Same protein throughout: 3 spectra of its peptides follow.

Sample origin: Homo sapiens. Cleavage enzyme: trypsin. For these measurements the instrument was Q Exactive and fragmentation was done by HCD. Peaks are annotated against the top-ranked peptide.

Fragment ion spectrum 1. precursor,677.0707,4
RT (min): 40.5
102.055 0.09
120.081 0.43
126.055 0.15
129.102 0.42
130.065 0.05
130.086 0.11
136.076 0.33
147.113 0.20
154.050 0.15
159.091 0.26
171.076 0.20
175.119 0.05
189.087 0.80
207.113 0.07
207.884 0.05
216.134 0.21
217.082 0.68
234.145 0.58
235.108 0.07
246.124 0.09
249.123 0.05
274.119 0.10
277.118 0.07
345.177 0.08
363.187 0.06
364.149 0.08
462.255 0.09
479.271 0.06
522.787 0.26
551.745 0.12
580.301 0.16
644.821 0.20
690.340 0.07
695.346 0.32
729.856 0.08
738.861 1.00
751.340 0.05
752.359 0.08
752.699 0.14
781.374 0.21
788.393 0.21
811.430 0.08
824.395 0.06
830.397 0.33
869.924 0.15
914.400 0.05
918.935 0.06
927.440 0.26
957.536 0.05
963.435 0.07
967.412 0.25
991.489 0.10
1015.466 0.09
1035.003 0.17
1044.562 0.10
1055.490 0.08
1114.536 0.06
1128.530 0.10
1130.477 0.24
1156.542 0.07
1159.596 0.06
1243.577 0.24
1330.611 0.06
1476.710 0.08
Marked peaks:
| m/z | ion |
|---|---|
| 147.113 | y1 |
| 234.145 | y2 |
| 363.187 | y3 |
| 462.255 | y4 |
| 957.536 | y8 |
| 479.271 | y8(2+) |
| 1044.562 | y9 |
| 522.787 | y9(2+) |
| 1159.596 | y10 |
| 580.301 | y10(2+) |
| 644.821 | y11(2+) |
| 695.346 | y12(2+) |
| 1476.710 | y13 |
| 738.861 | y13(2+) |
| 788.393 | y14(2+) |
| 869.924 | y15(2+) |
| 927.440 | y16(2+) |
| 991.489 | y17(2+) |
| 1035.003 | y18(2+) |
| 690.340 | y18(3+) |
| 752.359 | y19(3+) |
| 781.374 | y20(3+) |
| 830.397 | y21(3+) |
| 217.082 | b2 |
| 364.149 | b3 |
| 967.412 | b8 |
| 1130.477 | b9 |
| 129.102 | y1-H2O |
| 130.086 | y1-NH3 |
| 216.134 | y2-H2O |
| 345.177 | y3-H2O |
| 729.856 | y13-H2O(2+) |
| 918.935 | y16-NH3(2+) |
| 189.087 | a2 |
| 207.113 | FS-CO internal |
| 235.108 | FS internal |
| 246.124 | SW-CO internal |
| 249.123 | EF-CO internal |
| 274.119 | SW internal |
| 277.118 | EF internal |
| 102.055 | imm(E) |
| 120.081 | imm(F) |
| 136.076 | imm(Y) |
| 159.091 | imm(W) |
| 752.699 | y19(3+)+i |
Possible identities:
  SEFSWSKDYVSTEDSPRLEVESK, very high, 99%

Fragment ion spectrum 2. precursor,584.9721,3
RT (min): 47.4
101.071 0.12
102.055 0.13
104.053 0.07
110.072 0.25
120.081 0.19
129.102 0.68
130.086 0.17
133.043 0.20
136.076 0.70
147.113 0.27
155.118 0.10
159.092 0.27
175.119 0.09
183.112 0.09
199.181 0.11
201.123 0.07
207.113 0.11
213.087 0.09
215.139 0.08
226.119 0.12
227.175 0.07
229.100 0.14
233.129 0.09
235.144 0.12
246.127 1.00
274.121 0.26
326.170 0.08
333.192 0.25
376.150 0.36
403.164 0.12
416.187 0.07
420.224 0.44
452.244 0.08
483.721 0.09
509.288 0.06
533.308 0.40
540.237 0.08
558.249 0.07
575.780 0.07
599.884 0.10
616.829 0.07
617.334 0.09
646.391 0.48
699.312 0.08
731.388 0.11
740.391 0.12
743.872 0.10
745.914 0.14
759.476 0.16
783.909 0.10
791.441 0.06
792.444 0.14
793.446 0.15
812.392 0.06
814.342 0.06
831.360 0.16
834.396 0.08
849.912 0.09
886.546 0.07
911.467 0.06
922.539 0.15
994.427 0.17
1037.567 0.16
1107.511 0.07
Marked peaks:
| m/z | ion |
|---|---|
| 147.113 | y1 |
| 333.192 | y2 |
| 420.224 | y3 |
| 533.308 | y4 |
| 646.391 | y5 |
| 759.476 | y6 |
| 922.539 | y7 |
| 1037.567 | y8 |
| 740.391 | y12(2+) |
| 274.121 | b2 |
| 403.164 | b3 |
| 831.360 | b7 |
| 416.187 | b7(2+) |
| 994.427 | b8 |
| 1107.511 | b9 |
| 129.102 | y1-H2O |
| 130.086 | y1-NH3 |
| 731.388 | y12-H2O(2+) |
| 699.312 | b6-NH3 |
| 814.342 | b7-NH3 |
| 133.043 | a1 |
| 246.127 | a2 |
| 183.112 | IS-H2O internal |
| 199.181 | II-CO internal |
| 201.123 | IS internal |
| 227.175 | II internal |
| 102.055 | imm(E) |
| 136.076 | imm(Y) |
| 159.092 | imm(W) |
Possible identities:
  C(cam)LEANKDYIIISWK, very high, 99%

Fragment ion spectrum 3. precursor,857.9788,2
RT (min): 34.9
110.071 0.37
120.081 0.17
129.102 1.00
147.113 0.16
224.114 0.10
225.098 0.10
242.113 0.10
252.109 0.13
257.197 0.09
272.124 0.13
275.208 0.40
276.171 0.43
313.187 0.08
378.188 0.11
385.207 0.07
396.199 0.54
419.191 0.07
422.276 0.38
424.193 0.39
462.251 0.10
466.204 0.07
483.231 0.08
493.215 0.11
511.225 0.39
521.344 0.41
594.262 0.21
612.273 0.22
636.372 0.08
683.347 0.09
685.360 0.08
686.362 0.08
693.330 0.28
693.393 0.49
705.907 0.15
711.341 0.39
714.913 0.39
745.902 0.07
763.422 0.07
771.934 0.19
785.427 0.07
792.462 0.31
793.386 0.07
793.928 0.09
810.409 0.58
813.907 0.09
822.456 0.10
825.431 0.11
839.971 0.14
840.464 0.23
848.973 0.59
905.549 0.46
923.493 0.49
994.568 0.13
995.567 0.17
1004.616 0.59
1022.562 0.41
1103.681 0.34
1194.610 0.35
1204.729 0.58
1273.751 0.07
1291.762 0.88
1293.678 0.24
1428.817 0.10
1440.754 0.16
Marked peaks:
| m/z | ion |
|---|---|
| 147.113 | y1 |
| 275.208 | y2 |
| 422.276 | y3 |
| 521.344 | y4 |
| 636.372 | y5 |
| 693.393 | y6 |
| 792.462 | y7 |
| 905.549 | y8 |
| 1004.616 | y9 |
| 1103.681 | y10 |
| 1204.729 | y11 |
| 1291.762 | y12 |
| 1428.817 | y13 |
| 714.913 | y13(2+) |
| 771.934 | y14(2+) |
| 822.456 | y15(2+) |
| 424.193 | b4 |
| 511.225 | b5 |
| 612.273 | b6 |
| 711.341 | b7 |
| 810.409 | b8 |
| 923.493 | b9 |
| 462.251 | b9(2+) |
| 1022.562 | b10 |
| 1194.610 | b12 |
| 1293.678 | b13 |
| 1440.754 | b14 |
| 129.102 | y1-H2O |
| 257.197 | y2-H2O |
| 1273.751 | y12-H2O |
| 705.907 | y13-H2O(2+) |
| 763.422 | y14-NH3(2+) |
| 493.215 | b5-H2O |
| 594.262 | b6-H2O |
| 693.330 | b7-H2O |
| 793.386 | b8-NH3 |
| 396.199 | a4 |
| 483.231 | a5 |
| 683.347 | a7 |
| 994.568 | a10 |
| 848.973 | prec-H2O(2+) |
| 224.114 | NH-CO internal |
| 225.098 | HS internal |
| 252.109 | NH internal |
| 272.124 | VGD internal |
| 276.171 | FK internal |
| 385.207 | LVGD internal |
| 419.191 | GDVF internal |
| 110.071 | imm(H) |
| 120.081 | imm(F) |
Possible identities:
  ATNHSTVVLVGDVFKK, very high, 99%

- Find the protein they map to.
  Myomesin-1 (MYOM1, P52179).